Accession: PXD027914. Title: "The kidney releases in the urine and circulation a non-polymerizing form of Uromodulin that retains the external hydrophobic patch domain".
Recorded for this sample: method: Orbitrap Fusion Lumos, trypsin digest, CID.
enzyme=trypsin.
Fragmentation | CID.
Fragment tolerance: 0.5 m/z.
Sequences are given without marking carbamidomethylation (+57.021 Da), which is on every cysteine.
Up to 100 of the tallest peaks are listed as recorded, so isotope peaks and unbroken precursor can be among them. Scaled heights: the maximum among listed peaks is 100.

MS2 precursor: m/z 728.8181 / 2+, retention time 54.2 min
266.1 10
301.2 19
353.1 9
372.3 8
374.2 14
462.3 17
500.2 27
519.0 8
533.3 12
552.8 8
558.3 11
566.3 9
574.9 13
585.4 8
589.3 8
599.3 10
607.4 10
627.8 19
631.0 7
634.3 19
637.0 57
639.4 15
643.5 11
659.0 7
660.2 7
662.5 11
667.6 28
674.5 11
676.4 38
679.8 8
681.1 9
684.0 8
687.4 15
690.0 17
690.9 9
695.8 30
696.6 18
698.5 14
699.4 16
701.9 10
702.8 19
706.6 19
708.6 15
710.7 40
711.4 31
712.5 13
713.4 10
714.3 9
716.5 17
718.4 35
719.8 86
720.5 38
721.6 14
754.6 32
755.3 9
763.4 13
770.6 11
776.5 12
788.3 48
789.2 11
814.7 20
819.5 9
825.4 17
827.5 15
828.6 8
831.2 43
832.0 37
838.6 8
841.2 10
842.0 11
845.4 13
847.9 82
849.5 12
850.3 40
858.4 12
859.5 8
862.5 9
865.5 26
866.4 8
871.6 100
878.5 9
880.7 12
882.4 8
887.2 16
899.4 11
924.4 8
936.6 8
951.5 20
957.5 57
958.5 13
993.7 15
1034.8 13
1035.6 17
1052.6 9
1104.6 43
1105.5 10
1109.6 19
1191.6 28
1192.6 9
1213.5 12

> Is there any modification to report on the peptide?
No reportable modification.

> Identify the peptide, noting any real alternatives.
SRWQEGNVFSCS - near certain, 99%

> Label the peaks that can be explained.
m/z 266.1: y2
m/z 353.1: y3
m/z 500.2: y4
m/z 552.8: b9^2+
m/z 558.3: b4
m/z 599.3: y5
m/z 676.4: b11^2+ or y11-18^2+
m/z 687.4: b5
m/z 719.8: prec-18^2+
m/z 858.4: b7
m/z 859.5: b7 M+1
m/z 882.4: y8-17
m/z 899.4: y8
m/z 957.5: b8
m/z 958.5: b8 M+1
m/z 1104.6: b9
m/z 1105.5: b9 M+1
m/z 1191.6: b10
m/z 1192.6: b10 M+1
m/z 1213.5: y10

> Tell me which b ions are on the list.
b4, b5, b7, b8, b9 and b10.

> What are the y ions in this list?
y2, y3, y4, y5, y8 and y10.